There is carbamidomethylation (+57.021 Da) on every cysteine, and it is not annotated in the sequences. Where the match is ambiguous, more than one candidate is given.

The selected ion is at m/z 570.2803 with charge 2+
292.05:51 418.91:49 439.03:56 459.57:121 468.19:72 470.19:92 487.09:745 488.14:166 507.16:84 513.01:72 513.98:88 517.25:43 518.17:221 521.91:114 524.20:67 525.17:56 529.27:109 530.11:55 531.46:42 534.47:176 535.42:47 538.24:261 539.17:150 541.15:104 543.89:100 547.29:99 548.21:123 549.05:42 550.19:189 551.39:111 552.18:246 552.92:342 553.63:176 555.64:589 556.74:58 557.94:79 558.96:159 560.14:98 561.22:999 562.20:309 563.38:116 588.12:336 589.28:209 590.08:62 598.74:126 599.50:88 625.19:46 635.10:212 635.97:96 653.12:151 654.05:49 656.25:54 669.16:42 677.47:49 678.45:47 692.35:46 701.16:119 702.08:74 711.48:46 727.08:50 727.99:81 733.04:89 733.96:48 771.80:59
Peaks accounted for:
ion	m/z
y4	487.09
y5	588.12
y6	701.16
b3	292.05
b4	439.03
b5	552.18
b6	653.12
b6-H2O	635.10
a6	625.19
precursor-H2O++	561.22
y4 M+1	488.14
b6-H2O M+1	635.97
b6 M+1	654.05
Possible sequences:
#1 FGSM(ox)LTPSQR (confidence 0.99)
Formula: C48H78N14O16S; Calculated monoisotopic mass: 1138.5441 Da; Error: +1.7 ppm; Explained intensity: 36%; Bonds covered: 4 of 9; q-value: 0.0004; Observed mass: 1138.546 Da; Order not fixed by the main ion series: F1-S3, P7-R10

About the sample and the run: Enzyme: trypsin. Fragmentation was done with CID. Fragment masses are of low resolution, good to about 0.5 m/z.